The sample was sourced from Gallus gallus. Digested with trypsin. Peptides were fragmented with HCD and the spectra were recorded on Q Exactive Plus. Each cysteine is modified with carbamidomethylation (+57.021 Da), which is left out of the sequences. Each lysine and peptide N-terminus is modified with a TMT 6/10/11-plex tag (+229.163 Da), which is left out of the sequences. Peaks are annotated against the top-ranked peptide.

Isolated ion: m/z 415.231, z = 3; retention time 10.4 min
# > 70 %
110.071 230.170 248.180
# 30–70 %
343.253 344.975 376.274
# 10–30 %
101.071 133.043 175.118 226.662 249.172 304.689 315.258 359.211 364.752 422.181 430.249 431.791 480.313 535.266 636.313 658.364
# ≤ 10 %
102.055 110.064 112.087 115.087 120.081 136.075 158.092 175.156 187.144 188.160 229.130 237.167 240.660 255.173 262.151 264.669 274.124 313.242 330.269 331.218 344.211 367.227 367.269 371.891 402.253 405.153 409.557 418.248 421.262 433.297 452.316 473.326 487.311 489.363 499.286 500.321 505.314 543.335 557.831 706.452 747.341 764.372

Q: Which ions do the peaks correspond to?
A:
  175.118 y1 +R
  262.151 y2 +S
  422.181 y3 +C
  535.266 y4 +L
  636.313 y5 +T
  764.372 y6 +Q
  343.253 b1 +L
  480.313 b2 +H
  240.660 b2++
  304.689 b3++ +Q
  158.092 y1-NH3
  405.153 y3-NH3
  747.341 y6-NH3
  315.258 a1
  452.316 a2
  409.557 prec-NH3+++
  101.071 imm Q
  110.071 imm H
  112.087 imm R-NH3
  133.043 imm C(cam)
  230.170 cleaved tag

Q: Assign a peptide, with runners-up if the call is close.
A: LHQTLCSR 0.99

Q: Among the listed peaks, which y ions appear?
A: y1, y2, y3, y4, y5 and y6.

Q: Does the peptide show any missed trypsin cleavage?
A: Missed sites: 0.

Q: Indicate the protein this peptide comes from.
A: SIN3 transcription regulator family member B (SIN3B, A0A8V1A8S0), residues 713 to 720.